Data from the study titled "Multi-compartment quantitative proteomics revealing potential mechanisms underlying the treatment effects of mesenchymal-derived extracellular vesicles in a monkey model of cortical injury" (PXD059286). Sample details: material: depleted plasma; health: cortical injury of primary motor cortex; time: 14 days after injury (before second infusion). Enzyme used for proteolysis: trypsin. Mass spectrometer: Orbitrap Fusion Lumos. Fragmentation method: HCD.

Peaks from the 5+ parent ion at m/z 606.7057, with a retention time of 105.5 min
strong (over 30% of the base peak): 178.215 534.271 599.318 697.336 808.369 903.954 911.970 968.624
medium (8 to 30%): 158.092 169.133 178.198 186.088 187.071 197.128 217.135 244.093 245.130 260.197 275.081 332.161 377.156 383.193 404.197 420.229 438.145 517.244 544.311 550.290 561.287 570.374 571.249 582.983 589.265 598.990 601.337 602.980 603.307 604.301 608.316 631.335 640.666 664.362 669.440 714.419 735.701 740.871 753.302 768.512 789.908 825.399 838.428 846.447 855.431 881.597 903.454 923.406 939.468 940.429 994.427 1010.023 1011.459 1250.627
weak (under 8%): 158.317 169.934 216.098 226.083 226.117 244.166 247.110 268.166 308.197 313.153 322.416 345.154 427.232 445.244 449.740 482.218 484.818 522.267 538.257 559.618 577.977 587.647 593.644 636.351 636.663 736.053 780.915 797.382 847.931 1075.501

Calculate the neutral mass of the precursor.
3028.492 Da, obtained as 5 × (m/z − 1.00728).

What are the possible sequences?
NANFKFTDHLKYVMLPVADQYNC[Carbamidomethyl]IK 0.99

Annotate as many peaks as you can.
260.197 = y2, 420.229 = y3, 534.271 = y4, 697.336 = y5, 825.399 = y6, 940.429 = y7, 1011.459 = y8, 604.301 = y10²⁺, 186.088 = b2, 1075.501 = b9, 538.257 = b9²⁺, 789.908 = b13²⁺, 855.431 = b14²⁺, 911.970 = b15²⁺, 608.316 = b15³⁺, 640.666 = b16³⁺, 1010.023 = b17²⁺, 517.244 = y4-NH3, 808.369 = y6-NH3, 923.406 = y7-NH3, 994.427 = y8-NH3, 903.454 = b15-NH3²⁺, 158.092 = a2, 603.307 = precursor-NH3⁵⁺, 169.133 = int(PV-CO), 187.071 = int(AD), 197.128 = int(PV), 216.098 = int(DQ-CO), 244.093 = int(DQ), 268.166 = int(PVA), 275.081 = int(NC[Carbamidomethyl]), 383.193 = int(PVAD), 438.145 = int(YNC[Carbamidomethyl])